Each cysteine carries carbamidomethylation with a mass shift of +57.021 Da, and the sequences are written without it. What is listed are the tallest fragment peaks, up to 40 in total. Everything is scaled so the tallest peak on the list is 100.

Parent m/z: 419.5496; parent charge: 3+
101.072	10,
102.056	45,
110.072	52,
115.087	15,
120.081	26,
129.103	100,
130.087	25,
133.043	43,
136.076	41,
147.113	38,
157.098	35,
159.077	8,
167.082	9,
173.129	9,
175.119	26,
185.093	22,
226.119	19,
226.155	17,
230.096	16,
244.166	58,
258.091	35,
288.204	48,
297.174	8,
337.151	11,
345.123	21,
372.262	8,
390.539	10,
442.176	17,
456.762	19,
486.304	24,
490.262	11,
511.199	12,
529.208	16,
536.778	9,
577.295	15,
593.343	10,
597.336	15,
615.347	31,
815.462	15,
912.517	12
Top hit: SPCPSLENKPK
Probability correct: 98%
Chemical formula: C53H89N15O18S
Monoisotopic mass: 1255.6231 Da
Precursor mass error: +3.1 ppm
Matched intensity: 68%
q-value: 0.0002
Protein match: Caspase-3-like (LOC116305833, A0A6P8J0G4)
Measured neutral mass: 1255.627 Da
Order not fixed by the main ion series: none
Peaks accounted for: E immonium = 102.06, y1-H2O = 129.10, y1-NH3 = 130.09, C(cam) immonium = 133.04, y1 = 147.11, a2 = 157.10, b2-H2O = 167.08, b2 = 185.09, y2-H2O = 226.16, PC-CO internal = 230.10, y2 = 244.17, PC internal = 258.09, b3 = 345.12, y3 = 372.26, y10 3+ = 390.54, b4 = 442.18, y8 2+ = 456.76, y4 = 486.30, b5-H2O = 511.20, b5 = 529.21, y9 2+ = 536.78, y5-H2O = 597.34, y5 = 615.35, y7 = 815.46, y8 = 912.52

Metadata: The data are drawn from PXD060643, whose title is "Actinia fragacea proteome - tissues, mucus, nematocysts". The biological material was derived from Actinia fragacea. Experimental condition: extract: SDT buffer protein extract, trypsin digest. enzyme=trypsin. The measurements used Q Exactive HF as the mass spectrometer and HCD for fragmentation.